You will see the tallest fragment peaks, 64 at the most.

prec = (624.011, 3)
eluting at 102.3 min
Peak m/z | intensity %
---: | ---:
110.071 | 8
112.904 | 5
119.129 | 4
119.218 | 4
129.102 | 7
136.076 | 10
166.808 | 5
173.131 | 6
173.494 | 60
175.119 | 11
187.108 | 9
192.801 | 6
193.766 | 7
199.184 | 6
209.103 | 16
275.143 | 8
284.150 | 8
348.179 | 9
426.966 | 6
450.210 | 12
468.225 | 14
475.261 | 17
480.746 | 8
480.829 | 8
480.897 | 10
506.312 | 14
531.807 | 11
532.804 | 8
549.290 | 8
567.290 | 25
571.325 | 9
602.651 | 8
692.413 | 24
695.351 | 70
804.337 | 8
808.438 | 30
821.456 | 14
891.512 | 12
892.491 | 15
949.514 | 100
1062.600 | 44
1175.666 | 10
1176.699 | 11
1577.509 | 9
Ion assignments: H immonium 110.071, y1 175.119, b2 209.103, b6-H2O 2+ 275.143, b6 2+ 284.150, b7 2+ 348.179, b5-H2O 450.210, b5 468.225, y8 2+ 475.261, y4 506.312, y9 2+ 531.807, b6 567.290, y5 692.413, b7 695.351, b8 808.438, y6 821.456, y7 892.491, y8 949.514, y9 1062.600
Interpretation: HAASTVQILGAEK[+58.0055]ALFR
Chance of being right: 0.75
Precursor neutral mass: 1869.011 Da

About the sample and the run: Sample from Homo sapiens. Recorded for this sample: material: immortalized podocytes, streptavidin pulldown. The proteins had been digested by trypsin. Instrument of acquisition: Orbitrap Fusion.